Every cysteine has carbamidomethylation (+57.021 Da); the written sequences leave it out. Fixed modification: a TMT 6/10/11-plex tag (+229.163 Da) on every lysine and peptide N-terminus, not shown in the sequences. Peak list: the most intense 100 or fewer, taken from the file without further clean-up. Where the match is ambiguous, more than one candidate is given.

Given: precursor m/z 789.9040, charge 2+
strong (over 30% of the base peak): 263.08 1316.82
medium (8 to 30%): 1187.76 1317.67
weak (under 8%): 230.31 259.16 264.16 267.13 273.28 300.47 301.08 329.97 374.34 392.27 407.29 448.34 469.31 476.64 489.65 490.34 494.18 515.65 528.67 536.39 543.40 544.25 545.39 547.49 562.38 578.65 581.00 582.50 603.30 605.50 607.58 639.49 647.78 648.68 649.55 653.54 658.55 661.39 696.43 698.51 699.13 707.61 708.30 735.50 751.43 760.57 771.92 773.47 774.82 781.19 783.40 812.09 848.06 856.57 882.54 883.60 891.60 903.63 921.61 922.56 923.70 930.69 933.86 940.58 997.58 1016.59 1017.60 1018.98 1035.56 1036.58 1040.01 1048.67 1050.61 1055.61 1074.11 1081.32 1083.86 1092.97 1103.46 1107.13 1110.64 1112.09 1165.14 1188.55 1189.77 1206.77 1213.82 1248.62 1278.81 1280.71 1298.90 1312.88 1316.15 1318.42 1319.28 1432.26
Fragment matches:
  263.08 y2 +PM(+15.99)
  392.27 y3 +E
  997.58 y10
  1110.64 y11 +L
  1278.81 y13 +PA
  469.31 b3 +APA
  582.50 b4 +L
  930.69 b8
  1017.60 b9 +S
  1187.76 b11 +GL
  1316.82 b12 +E
  374.34 y3-18
  545.39 y5-17
  781.19 p-18^2+
  1317.67 b12 isotope
Rank 1: APALGGSFSGLEPM(+15.99)
Match confidence: 98%
Could also be: n/a
Modified residues: oxidation on M14 | Elemental formula: C67[13C]4H112N15[15N]O22S | Error: -1.8 ppm | Matched intensity: 70% | Bonds covered: 7 of 13 | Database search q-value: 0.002 | Protein: Acyl-coenzyme A thioesterase 2, mitochondrial (Acot2, Q9QYR9) | Position in protein: 106-119 | Observed mass: 1577.793 Da | Peptide ends: one end was not made by the enzyme | Stretches of unproven order: P2-A3, G5-F8, G10-L11, P13-M14

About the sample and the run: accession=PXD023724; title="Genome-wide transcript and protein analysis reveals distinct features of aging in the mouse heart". The specimen is from Mus musculus. Conditions of this sample: strain: Diversity Outbred; material: heart; mixed in run: 10 mice of ages 6, 12 and 18 months, both sexes. Proteolysis was carried out with trypsin. Setup: Orbitrap Fusion, CID. Fragment masses are of low resolution, good to about 0.5 m/z.